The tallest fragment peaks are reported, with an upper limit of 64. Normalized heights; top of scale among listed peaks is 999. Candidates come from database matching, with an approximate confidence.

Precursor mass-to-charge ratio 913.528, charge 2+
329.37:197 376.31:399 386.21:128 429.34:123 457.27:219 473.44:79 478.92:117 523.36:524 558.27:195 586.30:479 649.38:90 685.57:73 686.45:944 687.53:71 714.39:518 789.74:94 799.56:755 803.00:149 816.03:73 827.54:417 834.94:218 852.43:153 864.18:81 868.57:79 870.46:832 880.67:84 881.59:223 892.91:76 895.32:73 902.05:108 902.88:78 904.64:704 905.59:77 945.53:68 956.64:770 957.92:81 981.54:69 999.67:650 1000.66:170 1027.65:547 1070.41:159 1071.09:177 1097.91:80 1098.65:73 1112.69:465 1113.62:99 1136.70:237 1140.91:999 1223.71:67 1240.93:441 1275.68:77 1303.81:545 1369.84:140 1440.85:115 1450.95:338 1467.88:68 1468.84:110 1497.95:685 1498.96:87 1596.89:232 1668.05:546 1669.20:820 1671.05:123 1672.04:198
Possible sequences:
- [+229.1629]-VGAEQLEALYFK[+229.1629] (very high)
Molecular formula: C80[13C]8H138N16[15N]2O23 | Theoretical neutral mass: 1825.0391 Da | Protein: Phosphoinositide phospholipase C (PAPYR_2816, A0ABQ8UP53) | Taxon: Paratrimastix pyriformis | Precursor neutral mass: 1825.041 Da
Fragment annotation: 376.31 -> y1; 523.36 -> y2; 686.45 -> y3; 799.56 -> y4; 870.46 -> y5; 999.67 -> y6; 1112.69 -> y7; 1240.93 -> y8; 1369.84 -> y9; 685.57 -> y9^2+; 1440.85 -> y10; 1497.95 -> y11; 329.37 -> b1; 386.21 -> b2; 457.27 -> b3; 586.30 -> b4; 714.39 -> b5; 827.54 -> b6; 956.64 -> b7; 1027.65 -> b8; 1140.91 -> b9; 1303.81 -> b10; 1450.95 -> b11; 852.43 -> y5-H2O; 981.54 -> y6-H2O; 1223.71 -> y8-NH3; 429.34 -> a3; 558.27 -> a4; 1275.68 -> a10; 904.64 -> precursor-H2O^2+; 687.53 -> y3 iso1; 1000.66 -> y6 iso1; 1113.62 -> y7 iso1; 1498.96 -> y11 iso1

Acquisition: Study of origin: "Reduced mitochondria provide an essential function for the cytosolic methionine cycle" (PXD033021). In terms of species, the sample is from Paratrimastix pyriformis. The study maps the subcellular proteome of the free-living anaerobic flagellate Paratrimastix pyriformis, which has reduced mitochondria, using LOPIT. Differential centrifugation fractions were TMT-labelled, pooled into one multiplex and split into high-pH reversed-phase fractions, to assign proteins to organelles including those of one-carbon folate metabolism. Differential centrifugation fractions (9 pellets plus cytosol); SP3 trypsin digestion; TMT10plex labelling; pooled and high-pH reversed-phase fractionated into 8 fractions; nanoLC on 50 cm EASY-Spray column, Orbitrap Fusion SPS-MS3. The sample: material: cells; tmt channels: differential centrifugation subcellular fractions (LOPIT). Digest: trypsin. Run on Orbitrap Fusion, fragmented with CID. Fragment tolerance: 0.5 m/z.